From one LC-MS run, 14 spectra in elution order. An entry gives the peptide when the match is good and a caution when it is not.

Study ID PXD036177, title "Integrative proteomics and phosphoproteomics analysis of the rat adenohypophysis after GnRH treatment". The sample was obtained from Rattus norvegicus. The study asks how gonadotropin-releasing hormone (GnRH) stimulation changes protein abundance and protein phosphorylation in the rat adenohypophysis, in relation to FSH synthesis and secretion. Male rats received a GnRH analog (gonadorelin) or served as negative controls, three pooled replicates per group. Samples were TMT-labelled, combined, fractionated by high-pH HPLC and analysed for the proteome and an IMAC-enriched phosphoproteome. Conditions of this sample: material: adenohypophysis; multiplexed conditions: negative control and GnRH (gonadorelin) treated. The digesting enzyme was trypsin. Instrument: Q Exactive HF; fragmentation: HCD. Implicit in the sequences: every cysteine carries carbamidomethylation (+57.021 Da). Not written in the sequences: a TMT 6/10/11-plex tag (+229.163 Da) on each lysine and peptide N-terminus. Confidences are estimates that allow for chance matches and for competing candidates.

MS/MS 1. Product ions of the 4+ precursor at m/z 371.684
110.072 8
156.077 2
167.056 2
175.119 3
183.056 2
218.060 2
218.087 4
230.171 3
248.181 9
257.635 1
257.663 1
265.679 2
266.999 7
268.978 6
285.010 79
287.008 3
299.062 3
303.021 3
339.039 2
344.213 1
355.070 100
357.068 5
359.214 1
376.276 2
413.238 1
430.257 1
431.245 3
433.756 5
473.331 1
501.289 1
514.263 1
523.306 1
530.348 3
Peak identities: y1 (175.119) | b1 (344.213) | H immonium (110.072) | intact tag (230.171)
Ranking: {"NHLDQMM[Oxidation]HGR": "30%", "NHLDQM[Oxidation]MHGR": "25%"}
The doubt is over which residue is modified.

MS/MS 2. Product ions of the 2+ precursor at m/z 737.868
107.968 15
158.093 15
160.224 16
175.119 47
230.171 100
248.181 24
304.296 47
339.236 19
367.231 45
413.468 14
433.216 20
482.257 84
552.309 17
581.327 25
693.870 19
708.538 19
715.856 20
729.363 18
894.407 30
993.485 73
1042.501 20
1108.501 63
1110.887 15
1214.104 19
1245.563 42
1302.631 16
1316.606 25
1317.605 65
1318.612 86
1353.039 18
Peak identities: y1 (175.119) | y5 (433.216) | y9 (894.407) | y10 (993.485) | y11 (1108.501) | b1 (367.231) | b2 (482.257) | b3 (581.327) | b7 (1042.501) | y1-NH3 (158.093) | a1 (339.236) | precursor-NH3²⁺ (729.363) | intact tag (230.171)
Ranking: {"HDVTCTVSGGGR": "90%"}
Modifications: only the fixed ones
Molecular formula: C56[13C]4H100N19[15N]O21S
Monoisotopic mass: 1473.7197 Da

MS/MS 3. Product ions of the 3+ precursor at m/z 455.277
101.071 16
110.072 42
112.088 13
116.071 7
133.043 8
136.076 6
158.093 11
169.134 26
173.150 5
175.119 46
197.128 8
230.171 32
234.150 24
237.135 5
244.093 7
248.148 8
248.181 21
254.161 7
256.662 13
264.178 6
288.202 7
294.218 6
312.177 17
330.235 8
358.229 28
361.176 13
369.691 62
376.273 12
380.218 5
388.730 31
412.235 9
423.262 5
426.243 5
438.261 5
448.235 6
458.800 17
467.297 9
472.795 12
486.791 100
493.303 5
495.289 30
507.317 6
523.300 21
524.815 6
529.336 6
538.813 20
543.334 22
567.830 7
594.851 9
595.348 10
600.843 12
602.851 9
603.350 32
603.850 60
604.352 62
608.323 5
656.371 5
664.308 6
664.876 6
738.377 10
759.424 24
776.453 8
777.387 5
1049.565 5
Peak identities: y1 (175.119) | y2 (288.202) | y3 (448.235) | y5 (664.308) | y6 (777.387) | b1²⁺ (294.218) | b4²⁺ (458.800) | b5²⁺ (538.813) | b6²⁺ (595.348) | y1-NH3 (158.093) | R-NH3 immonium (112.088) | C(cam) immonium (133.043) | intact tag (230.171)
Ranking: {"KLSECLR": "85%"}
Modifications: only the fixed ones
Molecular formula: C53[13C]8H108N14[15N]2O16S
Monoisotopic mass: 1362.8059 Da

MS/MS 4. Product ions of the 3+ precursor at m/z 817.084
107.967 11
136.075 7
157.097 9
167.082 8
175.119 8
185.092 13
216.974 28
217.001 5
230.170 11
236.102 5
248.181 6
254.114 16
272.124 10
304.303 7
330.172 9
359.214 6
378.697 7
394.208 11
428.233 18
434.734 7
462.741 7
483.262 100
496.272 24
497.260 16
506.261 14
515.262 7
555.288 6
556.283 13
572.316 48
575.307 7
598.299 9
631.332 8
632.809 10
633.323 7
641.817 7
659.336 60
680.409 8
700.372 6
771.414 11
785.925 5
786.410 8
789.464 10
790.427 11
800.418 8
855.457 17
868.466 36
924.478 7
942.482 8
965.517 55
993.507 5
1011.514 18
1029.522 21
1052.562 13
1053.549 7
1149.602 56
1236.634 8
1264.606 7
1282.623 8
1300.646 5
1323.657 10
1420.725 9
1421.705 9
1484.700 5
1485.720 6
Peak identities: y1 (175.119) | y6 (572.316) | y7 (700.372) | y8 (771.414) | y9 (868.466) | y9²⁺ (434.734) | y10 (965.517) | y10²⁺ (483.262) | y11 (1052.562) | y12 (1149.602) | y12²⁺ (575.307) | y13 (1236.634) | y14 (1323.657) | y15 (1420.725) | b1 (359.214) | b2 (496.272) | b3 (659.336) | b3²⁺ (330.172) | b4²⁺ (378.697) | b5 (855.457) | b5²⁺ (428.233) | b6 (942.482) | b7 (1029.522) | b7²⁺ (515.262) | b10 (1300.646) | y6-NH3 (555.288) | b6-H2O (924.478) | b6-H2O²⁺ (462.741) | b7-H2O (1011.514) | b7-H2O²⁺ (506.261) | b9-H2O²⁺ (598.299) | b10-H2O (1282.623) | b10-H2O²⁺ (641.817) | internal GV (157.097) | internal SP-H2O (167.082) | internal SP (185.092) | internal SSP-H2O (254.114) | internal SSP (272.124) | internal PPAQ (394.208) | Y immonium (136.075) | intact tag (230.170)
Ranking: {"EHYPVSSPSSPSPPAQPGGVSR": "99%"}
Modifications: only the fixed ones
Molecular formula: C104[13C]4H166N29[15N]O35
Monoisotopic mass: 2448.2236 Da

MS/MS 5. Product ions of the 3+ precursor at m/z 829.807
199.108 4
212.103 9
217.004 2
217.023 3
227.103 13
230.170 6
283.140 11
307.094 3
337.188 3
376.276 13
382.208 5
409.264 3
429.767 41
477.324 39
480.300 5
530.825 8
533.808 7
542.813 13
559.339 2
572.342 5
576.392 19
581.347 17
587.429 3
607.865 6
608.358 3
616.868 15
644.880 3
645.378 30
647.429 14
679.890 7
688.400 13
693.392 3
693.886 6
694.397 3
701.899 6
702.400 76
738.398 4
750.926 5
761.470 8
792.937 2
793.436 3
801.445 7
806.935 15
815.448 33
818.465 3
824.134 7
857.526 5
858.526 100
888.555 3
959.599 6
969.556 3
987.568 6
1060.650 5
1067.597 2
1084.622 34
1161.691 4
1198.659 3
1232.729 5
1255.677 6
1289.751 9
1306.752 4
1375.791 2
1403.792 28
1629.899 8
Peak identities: y1 (376.276) | y2 (477.324) | y3 (576.392) | y4 (647.429) | y5 (761.470) | y6 (858.526) | y6²⁺ (429.767) | y7 (987.568) | y8 (1084.622) | y8²⁺ (542.813) | y9 (1198.659) | y10 (1255.677) | b1 (587.429) | b3²⁺ (409.264) | b4 (888.555) | b5 (959.599) | b5²⁺ (480.300) | b6 (1060.650) | b6²⁺ (530.825) | b7 (1161.691) | b7²⁺ (581.347) | b8 (1232.729) | b8²⁺ (616.868) | b9 (1289.751) | b9²⁺ (645.378) | b10 (1403.792) | b10²⁺ (702.400) | b11²⁺ (750.926) | b12 (1629.899) | b12²⁺ (815.448) | y7-H2O (969.556) | y8-NH3 (1067.597) | y8-H2O²⁺ (533.808) | b7-H2O²⁺ (572.342) | b8-H2O²⁺ (607.865) | b8-NH3²⁺ (608.358) | b10-H2O²⁺ (693.392) | b10-NH3²⁺ (693.886) | b12-NH3²⁺ (806.935) | a10 (1375.791) | precursor-NH3³⁺ (824.134) | internal PE-CO (199.108) | internal NP (212.103) | internal PE (227.103) | internal PNA (283.140) | internal PNAV (382.208) | intact tag (230.170)
Ranking: {"KTEAATTAGNPEPNAVTK": "99%"}
Modifications: only the fixed ones
Molecular formula: C99[13C]12H186N25[15N]3O35
Monoisotopic mass: 2486.3949 Da

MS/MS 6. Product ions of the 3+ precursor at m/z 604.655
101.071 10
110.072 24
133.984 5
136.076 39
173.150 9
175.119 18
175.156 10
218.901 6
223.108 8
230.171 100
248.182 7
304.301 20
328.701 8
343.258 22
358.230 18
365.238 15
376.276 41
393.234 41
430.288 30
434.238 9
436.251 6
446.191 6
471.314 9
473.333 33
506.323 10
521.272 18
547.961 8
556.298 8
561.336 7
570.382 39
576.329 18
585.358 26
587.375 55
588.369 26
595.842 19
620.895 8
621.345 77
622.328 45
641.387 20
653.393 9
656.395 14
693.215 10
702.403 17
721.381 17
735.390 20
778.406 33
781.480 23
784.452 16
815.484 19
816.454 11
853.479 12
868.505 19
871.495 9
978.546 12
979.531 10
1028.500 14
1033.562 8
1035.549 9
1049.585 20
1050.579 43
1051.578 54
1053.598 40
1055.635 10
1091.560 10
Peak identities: y1 (175.119) | y4 (434.238) | y5 (521.272) | y7 (721.381) | y8 (778.406) | y10 (1028.500) | b1 (358.230) | b2 (471.314) | b3 (585.358) | b4 (656.395) | b5 (784.452) | b6 (871.495) | b8 (1091.560) | b6-H2O (853.479) | Q immonium (101.071) | Y immonium (136.076) | intact tag (230.171)
Ranking: {"QLNAQSYGVTSSTAR": "99%"}
Modifications: only the fixed ones
Molecular formula: C73[13C]4H127N22[15N]O27
Monoisotopic mass: 1810.9376 Da

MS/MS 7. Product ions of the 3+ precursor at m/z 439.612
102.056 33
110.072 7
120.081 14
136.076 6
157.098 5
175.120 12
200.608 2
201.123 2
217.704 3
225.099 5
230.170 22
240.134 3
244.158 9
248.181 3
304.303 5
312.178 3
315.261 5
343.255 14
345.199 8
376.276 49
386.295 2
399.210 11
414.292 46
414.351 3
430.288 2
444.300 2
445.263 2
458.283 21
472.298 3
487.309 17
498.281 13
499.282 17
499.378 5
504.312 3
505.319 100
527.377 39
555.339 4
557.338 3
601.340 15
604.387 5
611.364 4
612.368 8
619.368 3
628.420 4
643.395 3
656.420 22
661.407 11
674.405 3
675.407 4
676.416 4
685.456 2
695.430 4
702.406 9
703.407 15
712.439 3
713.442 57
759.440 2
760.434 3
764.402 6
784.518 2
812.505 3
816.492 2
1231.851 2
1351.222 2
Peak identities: y1 (376.276) | y2 (505.319) | y3 (604.387) | y4 (661.407) | b1 (343.255) | b2 (414.292) | b3 (527.377) | b4 (656.420) | b5 (713.442) | b6 (812.505) | y2-H2O (487.309) | y2-H2O²⁺ (244.158) | y4-H2O (643.395) | b5-H2O (695.430) | a1 (315.261) | a2 (386.295) | a3 (499.378) | a4 (628.420) | a6 (784.518) | internal GV (157.098) | E immonium (102.056) | intact tag (230.170)
Ranking: {"LALEGVEK": "99%"}
Modifications: only the fixed ones
Molecular formula: C54[13C]8H107N11[15N]2O17
Monoisotopic mass: 1315.8117 Da
Likely also present: DLPFIVSHR/3 at m/z 438.26, with y1 (175.120) | y2 (312.178) | y3 (399.210) | b2 (458.283) | y4 (498.281) | b3 (555.339) | y5 (611.364) | b4 (702.406)

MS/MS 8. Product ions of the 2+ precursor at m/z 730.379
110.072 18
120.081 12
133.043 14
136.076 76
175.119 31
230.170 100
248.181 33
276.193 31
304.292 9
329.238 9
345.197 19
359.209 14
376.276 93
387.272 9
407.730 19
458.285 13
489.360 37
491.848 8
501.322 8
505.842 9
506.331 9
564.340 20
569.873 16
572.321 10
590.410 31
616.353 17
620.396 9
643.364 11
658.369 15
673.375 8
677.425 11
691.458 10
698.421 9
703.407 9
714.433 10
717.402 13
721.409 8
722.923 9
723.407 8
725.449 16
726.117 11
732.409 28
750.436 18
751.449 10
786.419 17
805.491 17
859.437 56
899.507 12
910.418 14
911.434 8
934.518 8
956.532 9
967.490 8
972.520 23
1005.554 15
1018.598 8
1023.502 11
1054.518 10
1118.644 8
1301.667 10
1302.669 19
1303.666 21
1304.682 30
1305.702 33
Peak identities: y1 (175.119) | b1 (359.209) | b5 (910.418) | b6 (1023.502) | Y immonium (136.076) | intact tag (230.170)
Ranking: {"EQYMELVYR": "90%"}
Modifications: only the fixed ones
Molecular formula: C63[13C]4H103N14[15N]O19S
Monoisotopic mass: 1458.7380 Da

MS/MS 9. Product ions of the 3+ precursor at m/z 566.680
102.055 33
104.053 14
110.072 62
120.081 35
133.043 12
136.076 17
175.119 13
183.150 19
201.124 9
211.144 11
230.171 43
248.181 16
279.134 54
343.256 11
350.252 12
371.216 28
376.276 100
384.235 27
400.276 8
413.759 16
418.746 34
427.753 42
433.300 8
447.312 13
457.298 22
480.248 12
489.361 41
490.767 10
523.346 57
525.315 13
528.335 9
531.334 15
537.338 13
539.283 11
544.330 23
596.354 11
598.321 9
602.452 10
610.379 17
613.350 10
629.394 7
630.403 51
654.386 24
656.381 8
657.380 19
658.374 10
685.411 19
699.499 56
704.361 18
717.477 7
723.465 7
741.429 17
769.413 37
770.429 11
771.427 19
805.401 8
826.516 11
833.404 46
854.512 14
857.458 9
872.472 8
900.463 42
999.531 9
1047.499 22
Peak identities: y1 (376.276) | y2 (489.361) | y3 (602.452) | y4 (699.499) | y4²⁺ (350.252) | b1 (343.256) | b2 (457.298) | b3 (528.335) | b4 (657.380) | b5 (771.427) | b6 (900.463) | b7 (999.531) | a6 (872.472) | E immonium (102.055) | intact tag (230.171)
Ranking: {"INAENEVPILK": "99%"}
Modifications: only the fixed ones
Molecular formula: C71[13C]8H134N16[15N]2O22
Monoisotopic mass: 1697.0129 Da

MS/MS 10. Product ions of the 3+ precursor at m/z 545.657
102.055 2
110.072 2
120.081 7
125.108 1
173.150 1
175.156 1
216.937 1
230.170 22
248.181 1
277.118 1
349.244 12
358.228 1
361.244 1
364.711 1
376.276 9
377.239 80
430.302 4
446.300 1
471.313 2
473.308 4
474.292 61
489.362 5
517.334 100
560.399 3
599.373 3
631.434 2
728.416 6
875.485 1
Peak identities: y1 (376.276) | y2 (489.362) | y3 (560.399) | y4 (631.434) | b1 (358.228) | b2 (471.313) | b3 (599.373) | b4 (728.416) | b5 (875.485) | E immonium (102.055) | F immonium (120.081) | intact tag (230.170)
Ranking: {"QLQEFEAAIK": "90%"}
Modifications: only the fixed ones
Molecular formula: C69[13C]8H125N15[15N]2O21
Monoisotopic mass: 1633.9445 Da

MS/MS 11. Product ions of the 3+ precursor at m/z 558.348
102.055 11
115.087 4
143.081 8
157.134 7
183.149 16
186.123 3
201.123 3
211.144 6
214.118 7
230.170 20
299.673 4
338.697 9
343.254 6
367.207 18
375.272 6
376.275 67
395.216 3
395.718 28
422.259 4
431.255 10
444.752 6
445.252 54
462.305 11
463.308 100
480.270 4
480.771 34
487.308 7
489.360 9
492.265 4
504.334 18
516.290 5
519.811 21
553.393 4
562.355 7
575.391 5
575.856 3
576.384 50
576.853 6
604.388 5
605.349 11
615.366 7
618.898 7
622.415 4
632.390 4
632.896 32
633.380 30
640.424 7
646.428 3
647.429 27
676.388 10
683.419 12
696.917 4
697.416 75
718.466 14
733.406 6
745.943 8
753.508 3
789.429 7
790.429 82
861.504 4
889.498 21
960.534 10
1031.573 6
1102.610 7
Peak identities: y1 (376.275) | y2 (489.360) | y3 (604.388) | b1 (343.254) | b3 (553.393) | b4 (640.424) | b5 (753.508) | b4-H2O (622.415) | intact tag (230.170)
Ranking: {"LPISLTNTDLK": "90%"}
Modifications: only the fixed ones
Molecular formula: C70[13C]8H135N15[15N]2O22
Monoisotopic mass: 1672.0177 Da

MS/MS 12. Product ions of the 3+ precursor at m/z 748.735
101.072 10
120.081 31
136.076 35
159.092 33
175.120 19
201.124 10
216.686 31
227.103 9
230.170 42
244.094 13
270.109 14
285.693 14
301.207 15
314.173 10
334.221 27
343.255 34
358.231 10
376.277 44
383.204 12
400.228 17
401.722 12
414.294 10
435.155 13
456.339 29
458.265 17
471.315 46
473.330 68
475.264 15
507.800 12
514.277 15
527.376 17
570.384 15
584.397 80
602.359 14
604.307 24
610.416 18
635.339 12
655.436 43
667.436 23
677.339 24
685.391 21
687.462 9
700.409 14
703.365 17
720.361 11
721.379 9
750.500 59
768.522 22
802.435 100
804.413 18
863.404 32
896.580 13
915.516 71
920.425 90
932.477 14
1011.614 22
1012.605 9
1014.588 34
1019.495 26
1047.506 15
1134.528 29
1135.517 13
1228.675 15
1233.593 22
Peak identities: y1 (175.120) | y4 (475.264) | y5 (604.307) | y8 (932.477) | y9 (1047.506) | y10 (1233.593) | b1 (343.255) | b2 (471.315) | b3 (584.397) | b4 (655.436) | b5 (768.522) | b6 (896.580) | b7 (1011.614) | Q immonium (101.072) | W immonium (159.092) | intact tag (230.170)
Ranking: {"LQLALQDWDQTVETAQR": "99%"}
Modifications: only the fixed ones
Molecular formula: C95[13C]4H159N26[15N]O32
Monoisotopic mass: 2243.1749 Da
Likely also present: LALCDIVVDVGGEYNPQR/3 at m/z 749.73, with b2 (414.294) | y4 (514.277) | b3 (527.376) | y5 (677.339) | b5 (802.435) | y7 (863.404) | b6 (915.516) | y8 (920.425) | b7 (1014.588) | y9 (1019.495) | y10 (1134.528)

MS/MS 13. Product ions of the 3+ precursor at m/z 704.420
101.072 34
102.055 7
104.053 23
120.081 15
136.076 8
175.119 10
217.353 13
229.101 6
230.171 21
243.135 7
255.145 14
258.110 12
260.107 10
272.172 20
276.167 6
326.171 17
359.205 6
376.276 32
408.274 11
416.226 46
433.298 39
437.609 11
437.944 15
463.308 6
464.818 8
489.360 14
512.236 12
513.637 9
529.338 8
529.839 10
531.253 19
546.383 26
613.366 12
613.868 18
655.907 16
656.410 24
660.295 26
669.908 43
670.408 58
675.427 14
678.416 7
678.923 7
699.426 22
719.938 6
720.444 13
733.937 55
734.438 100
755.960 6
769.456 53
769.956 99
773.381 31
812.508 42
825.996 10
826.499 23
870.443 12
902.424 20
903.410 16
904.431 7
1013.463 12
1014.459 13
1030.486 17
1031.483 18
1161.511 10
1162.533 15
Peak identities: y1 (376.276) | y2 (433.298) | y3 (546.383) | y4 (675.427) | b4 (699.426) | b5 (812.508) | Q immonium (101.072) | E immonium (102.055) | intact tag (230.171)
Ranking: {"QLLDLPLDADLEIGK": "90%"}
Modifications: only the fixed ones
Molecular formula: C90[13C]8H165N19[15N]2O29
Monoisotopic mass: 2110.2291 Da

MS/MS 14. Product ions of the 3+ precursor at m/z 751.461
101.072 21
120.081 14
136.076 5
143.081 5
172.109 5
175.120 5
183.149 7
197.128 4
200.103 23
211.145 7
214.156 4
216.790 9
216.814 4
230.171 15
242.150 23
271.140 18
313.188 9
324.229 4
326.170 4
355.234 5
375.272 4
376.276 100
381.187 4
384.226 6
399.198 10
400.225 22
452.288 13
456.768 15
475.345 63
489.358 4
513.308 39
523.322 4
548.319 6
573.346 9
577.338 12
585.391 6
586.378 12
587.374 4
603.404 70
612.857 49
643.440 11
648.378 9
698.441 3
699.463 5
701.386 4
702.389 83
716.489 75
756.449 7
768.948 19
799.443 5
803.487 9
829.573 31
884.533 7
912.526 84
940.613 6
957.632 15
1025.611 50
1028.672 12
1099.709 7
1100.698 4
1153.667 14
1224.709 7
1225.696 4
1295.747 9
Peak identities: y1 (376.276) | y2 (475.345) | y3 (603.404) | y4 (716.489) | y5 (829.573) | y6 (957.632) | y7 (1028.672) | y8 (1099.709) | b3 (573.346) | b4 (702.389) | b5 (799.443) | b6 (912.526) | b7 (1025.611) | b8 (1153.667) | b9 (1224.709) | b10 (1295.747) | y3-H2O (585.391) | y3-NH3 (586.378) | y4-NH3 (699.463) | y6-NH3 (940.613) | a6 (884.533) | internal AA (143.081) | internal QA-CO (172.109) | internal PL-CO (183.149) | internal QA (200.103) | internal PL (211.145) | internal IQ-CO (214.156) | internal IQ (242.150) | internal QAA (271.140) | internal IQA (313.188) | internal PLI (324.229) | internal LIQ (355.234) | internal IQAA (384.226) | internal QAAQ (399.198) | internal PLIQ (452.288) | internal PLIQA (523.322) | Q immonium (101.072) | intact tag (230.171)
Ranking: {"ETLEPLIQAAQLLQVK": "99%"}
Modifications: only the fixed ones
Molecular formula: C97[13C]8H180N22[15N]2O29
Monoisotopic mass: 2251.3557 Da